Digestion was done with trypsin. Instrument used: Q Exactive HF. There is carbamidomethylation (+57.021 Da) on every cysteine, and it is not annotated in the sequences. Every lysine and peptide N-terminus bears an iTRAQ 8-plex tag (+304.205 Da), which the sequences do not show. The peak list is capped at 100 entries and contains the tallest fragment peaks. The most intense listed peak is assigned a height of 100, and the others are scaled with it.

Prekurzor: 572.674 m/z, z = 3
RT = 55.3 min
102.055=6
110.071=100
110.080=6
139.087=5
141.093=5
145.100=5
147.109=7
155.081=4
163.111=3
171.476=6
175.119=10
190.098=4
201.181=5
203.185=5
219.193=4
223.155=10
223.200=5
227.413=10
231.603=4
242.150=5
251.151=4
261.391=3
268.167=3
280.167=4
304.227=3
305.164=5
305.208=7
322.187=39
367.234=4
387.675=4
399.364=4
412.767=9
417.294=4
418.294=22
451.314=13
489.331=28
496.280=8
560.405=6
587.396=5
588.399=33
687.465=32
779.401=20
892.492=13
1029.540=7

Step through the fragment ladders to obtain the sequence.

Precursor m/z = 572.674, charge = 3+, neutral mass = 1715.000 Da.

From the C-terminus, the y series, with water plus one proton (19.018) as its origin:
y1 175.119: +156.101 = R
y2 322.187: +147.068 = F
y ion 779.401: +457.214 = an open gap
y ion 892.492: +113.091 = L/I
y ion 1029.540: +137.048 = H
Taking the last y ion from MH+ leaves 686.47 = an open gap

We read the b series from the N-terminus, starting from a proton (1.007):
b1 418.294: +417.287 = L/I with the terminal +304.21
b2 489.331: +71.037 = A
b3 588.399: +99.068 = V
b4 687.465: +99.066 = V

These steps get as far as LAVVHL(457.214 Da)FR, leaving the gaps open. Mass does not tell L from I, so L stands for either.

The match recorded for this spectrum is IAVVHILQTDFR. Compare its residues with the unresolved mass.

457.214: LQTD, 457.217 by calculation
Calculated mass 1715.004 Da; observed 1715.000 Da.

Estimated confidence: very strong
Explained peaks: 175.119 (y1), 322.187 (y2), 779.401 (y6), 892.492 (y7), 1029.540 (y8), 418.294 (b1), 489.331 (b2), 588.399 (b3), 687.465 (b4), 412.767 (b5++), 305.164 (y2-NH3), 560.405 (a3), 223.155 (internal-HI-CO), 242.150 (internal-LQ), 251.151 (internal-HI), 110.071 (imm H)